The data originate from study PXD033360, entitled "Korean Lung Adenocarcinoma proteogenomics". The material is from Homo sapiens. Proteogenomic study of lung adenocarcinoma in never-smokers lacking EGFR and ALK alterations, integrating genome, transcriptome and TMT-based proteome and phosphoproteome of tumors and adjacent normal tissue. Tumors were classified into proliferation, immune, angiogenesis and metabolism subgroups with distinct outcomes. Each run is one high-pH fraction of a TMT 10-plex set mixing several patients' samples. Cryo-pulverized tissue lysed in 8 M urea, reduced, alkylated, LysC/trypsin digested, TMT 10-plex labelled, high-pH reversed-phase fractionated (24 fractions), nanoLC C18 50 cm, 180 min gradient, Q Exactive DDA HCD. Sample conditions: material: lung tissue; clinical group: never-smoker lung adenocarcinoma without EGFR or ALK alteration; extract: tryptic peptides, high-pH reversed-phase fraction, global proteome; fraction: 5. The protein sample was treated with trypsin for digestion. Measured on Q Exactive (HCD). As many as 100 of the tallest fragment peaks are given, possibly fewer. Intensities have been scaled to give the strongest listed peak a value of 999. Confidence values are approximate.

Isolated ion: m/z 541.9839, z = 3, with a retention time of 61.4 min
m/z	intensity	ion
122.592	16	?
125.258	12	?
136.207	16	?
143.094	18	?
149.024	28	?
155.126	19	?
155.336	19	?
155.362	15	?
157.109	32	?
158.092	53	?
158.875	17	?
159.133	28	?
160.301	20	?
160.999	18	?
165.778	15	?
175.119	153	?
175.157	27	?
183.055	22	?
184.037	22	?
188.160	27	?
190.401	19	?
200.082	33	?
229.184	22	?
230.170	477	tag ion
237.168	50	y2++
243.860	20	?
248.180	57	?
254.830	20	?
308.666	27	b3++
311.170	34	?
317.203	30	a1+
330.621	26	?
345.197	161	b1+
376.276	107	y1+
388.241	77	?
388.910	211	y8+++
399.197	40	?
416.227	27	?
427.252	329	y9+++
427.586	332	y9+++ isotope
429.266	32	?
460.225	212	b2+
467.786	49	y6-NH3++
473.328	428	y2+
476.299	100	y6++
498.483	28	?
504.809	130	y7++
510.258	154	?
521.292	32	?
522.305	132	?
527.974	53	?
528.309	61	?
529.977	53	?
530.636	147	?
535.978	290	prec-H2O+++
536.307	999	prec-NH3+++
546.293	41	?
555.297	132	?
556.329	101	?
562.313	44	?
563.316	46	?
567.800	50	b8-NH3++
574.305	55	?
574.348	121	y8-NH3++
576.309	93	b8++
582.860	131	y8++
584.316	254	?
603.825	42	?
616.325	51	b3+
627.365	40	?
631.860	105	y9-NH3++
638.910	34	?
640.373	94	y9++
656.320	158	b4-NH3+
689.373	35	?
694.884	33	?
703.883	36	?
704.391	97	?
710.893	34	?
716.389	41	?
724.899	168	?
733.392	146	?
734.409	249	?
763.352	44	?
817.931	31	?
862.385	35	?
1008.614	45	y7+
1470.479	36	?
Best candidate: [+229.1629]-DDRGPPQRPK[+229.1629]
Confidence in the match: 98%
Other contenders: none in contention
Elemental formula: C64[13C]8H120N20[15N]2O20
Theoretical neutral mass: 1622.9258 Da
Precursor mass error: +2.5 ppm
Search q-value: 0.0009
From protein: Eukaryotic translation initiation factor 4B (EIF4B, P23588)
Protein positions: 324-333
Protein's organism: Homo sapiens
Residues the ladder does not order: P5-R8